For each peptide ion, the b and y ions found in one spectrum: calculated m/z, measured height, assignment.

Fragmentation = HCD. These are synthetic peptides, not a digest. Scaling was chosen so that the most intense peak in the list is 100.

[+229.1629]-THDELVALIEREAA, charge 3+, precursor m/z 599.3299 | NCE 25
161.092 4 y2
292.156 5 b3++
344.685 3 y6++
356.677 38 b4++
401.227 4 y7++
413.219 100 b5++
446.236 4 y4
462.753 57 b6++
498.272 81 b7++
554.814 17 b8++
575.278 22 y5
583.304 2 b3
611.356 3 b9++
675.877 3 b10++
688.362 38 y6
712.346 5 b4
753.927 3 b11++
801.446 32 y7
818.449 11 b12++
825.430 15 b5
853.967 7 b13++
872.484 53 y8
924.499 5 b6
971.552 13 y9
995.536 4 b7
1084.636 2 y10
1108.620 3 b8

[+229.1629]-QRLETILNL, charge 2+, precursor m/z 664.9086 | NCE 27
132.102 1 y1
246.145 20 y2
358.229 2 b1
359.229 8 y3
378.732 8 b4++
429.256 5 b5++
472.313 3 y4
485.798 19 b6++
486.298 4 y8++
514.330 2 b2
542.340 53 b7++
573.361 2 y5
599.361 100 b8++
756.457 4 b4
857.504 2 b5
970.588 9 b6
971.588 5 y8
1083.672 18 b7

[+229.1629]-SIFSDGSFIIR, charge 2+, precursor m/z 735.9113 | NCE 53
175.119 88 y1
288.203 14 y2
317.202 100 b1
401.287 6 y3
430.286 60 b2
548.355 5 y4
577.355 27 b3
664.387 11 b4
692.409 19 y6
779.414 34 b5
807.436 2 y7
836.435 19 b6
894.468 2 y8
923.467 8 b7

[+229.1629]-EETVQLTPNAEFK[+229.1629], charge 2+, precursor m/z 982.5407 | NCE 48
359.213 83 b1
376.276 38 y1
488.255 100 b2
523.344 23 y2
589.303 85 b3
652.387 6 y3
688.371 34 b4
723.424 5 y4
816.430 27 b5
837.467 1 y5
929.514 3 b6
934.520 6 y6

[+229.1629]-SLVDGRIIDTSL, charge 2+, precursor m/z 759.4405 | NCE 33
219.134 5 y2
317.202 9 b1
320.182 1 y3
429.256 9 b6++
430.286 7 b2
485.798 3 b7++
529.355 7 b3
542.340 7 b8++
599.853 100 b9++
644.382 45 b4
650.377 8 b10++
693.893 12 b11++
701.403 1 b5
874.499 28 y8
989.526 3 y9
1088.595 3 y10
1201.679 3 y11

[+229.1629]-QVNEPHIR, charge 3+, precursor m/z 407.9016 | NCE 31
175.119 27 y1
213.135 23 y3++
261.661 61 y4++
288.203 30 y2
358.229 74 b1
425.262 52 y3
457.297 51 b2
522.315 100 y4
571.340 63 b3
651.357 6 y5
700.383 34 b4
765.400 6 y6
864.469 2 y7

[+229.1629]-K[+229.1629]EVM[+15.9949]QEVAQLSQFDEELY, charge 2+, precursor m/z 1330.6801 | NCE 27
587.428 10 b1
716.471 10 b2
759.424 38 b9++
815.539 14 b3
815.966 42 b10++
859.482 18 b11++
923.511 42 b12++
943.404 12 y7
997.045 28 b13++
1030.436 14 y8
1054.559 54 b14++
1119.080 44 b15++
1143.520 10 y9
1183.601 100 b16++
1219.676 18 b6
1240.143 46 b17++
1271.579 12 y10
1318.744 38 b7
1389.781 24 b8
1517.840 16 b9
1630.924 14 b10

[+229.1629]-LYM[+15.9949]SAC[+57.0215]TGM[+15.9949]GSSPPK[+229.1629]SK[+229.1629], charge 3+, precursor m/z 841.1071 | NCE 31
343.254 16 b1
376.276 9 y1
459.313 4 y4++
463.308 5 y2
506.318 9 b2
507.839 100 y5++
551.355 20 y6++
594.871 5 y7++
623.382 10 y8++
653.353 5 b3
696.900 3 y9++
725.410 7 y10++
740.385 5 b4
775.934 5 y11++
811.422 15 b5
855.950 8 y12++
891.468 7 y13++
917.618 14 y4
934.984 7 y14++
971.453 6 b6
1008.502 8 y15++
1014.671 44 y5
1030.007 2 b15++
1072.500 9 b7
1073.523 5 b16++
1090.034 9 y16++
1101.703 9 y6
1129.522 7 b8
1188.735 3 y7
1245.757 6 y8
1276.557 2 b9
1420.611 2 b11
1507.643 8 b12

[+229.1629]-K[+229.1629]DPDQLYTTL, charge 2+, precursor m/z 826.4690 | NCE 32
132.102 1 y1
233.150 14 y2
334.197 3 y3
497.261 1 y4
521.800 71 b5++
578.342 100 b6++
587.428 6 b1
659.874 80 b7++
702.455 32 b2
710.398 36 b8++
738.403 1 y6
760.922 9 b9++
914.535 9 b4
950.483 2 y8
1042.593 7 b5
1155.677 6 b6
1318.741 3 b7

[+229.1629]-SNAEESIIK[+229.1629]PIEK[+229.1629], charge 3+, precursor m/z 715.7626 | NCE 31
317.202 1 b1
376.276 5 y1
502.282 1 b3
505.318 1 y2
536.860 4 y5++
593.402 3 y6++
631.325 2 b4
693.460 3 y8++
715.455 100 y4
715.916 57 b9++
757.982 1 y9++
760.367 2 b5
820.985 1 b11++
847.399 2 b6
858.021 1 y11++
885.506 3 b12++
960.484 2 b7

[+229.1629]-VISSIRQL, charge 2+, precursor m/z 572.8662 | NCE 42
132.102 11 y1
260.160 9 y2
329.239 63 b1
416.262 10 y3
442.323 32 b2
443.290 53 b6++
507.319 10 b7++
529.346 44 y4
616.378 100 y5
703.410 39 y6
729.471 25 b5
816.494 40 y7

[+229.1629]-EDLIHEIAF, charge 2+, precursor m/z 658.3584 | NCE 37
166.086 3 y1
237.123 3 y2
359.213 1 b1
419.237 80 b5++
474.240 19 b2
483.758 81 b6++
540.300 7 b7++
575.819 3 b8++
587.324 37 b3
700.408 100 b4
837.467 6 b5
966.509 3 b6